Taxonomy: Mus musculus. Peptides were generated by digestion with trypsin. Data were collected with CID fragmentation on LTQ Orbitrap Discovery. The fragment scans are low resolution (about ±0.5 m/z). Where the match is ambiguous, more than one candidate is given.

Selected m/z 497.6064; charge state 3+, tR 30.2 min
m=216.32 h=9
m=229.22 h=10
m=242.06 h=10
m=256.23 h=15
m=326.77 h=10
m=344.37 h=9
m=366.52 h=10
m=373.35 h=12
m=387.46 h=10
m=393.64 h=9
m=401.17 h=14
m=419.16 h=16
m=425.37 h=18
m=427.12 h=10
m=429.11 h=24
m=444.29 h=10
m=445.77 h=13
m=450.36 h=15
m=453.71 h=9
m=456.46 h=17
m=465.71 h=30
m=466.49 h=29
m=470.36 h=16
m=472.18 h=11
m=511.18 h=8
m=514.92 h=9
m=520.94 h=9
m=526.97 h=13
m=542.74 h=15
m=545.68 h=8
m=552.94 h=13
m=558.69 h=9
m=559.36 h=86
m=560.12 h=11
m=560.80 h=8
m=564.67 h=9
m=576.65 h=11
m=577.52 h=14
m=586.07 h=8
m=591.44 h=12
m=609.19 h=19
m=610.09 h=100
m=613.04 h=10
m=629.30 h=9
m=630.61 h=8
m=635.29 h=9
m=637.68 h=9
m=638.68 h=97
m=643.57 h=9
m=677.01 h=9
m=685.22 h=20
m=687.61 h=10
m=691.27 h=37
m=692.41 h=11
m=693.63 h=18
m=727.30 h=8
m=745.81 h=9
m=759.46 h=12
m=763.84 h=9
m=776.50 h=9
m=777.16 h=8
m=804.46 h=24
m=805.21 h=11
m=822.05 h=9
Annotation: 387.46 [y3 +VIR], 559.36 [y5 +AT], 344.37 [y6^2 +K], 465.71 [y8^2 +EI], 610.09 [y10^2 +C(+57.02)E], 691.27 [b5], 804.46 [b6 +I], 552.94 [b9^2 +KAT], 692.41 [b5 isotope]
Likeliest peptide: (+57.02)-SKC(+57.02)EEIKATVIR - 45%; or SKC(+57.02)E(+57.02)EIKATVIR - 25%; or SKC(+57.02)EE(+57.02)IKATVIR - 15%; or SK(+57.02)C(+57.02)EEIKATVIR - 5%
The peaks do not settle the modification site.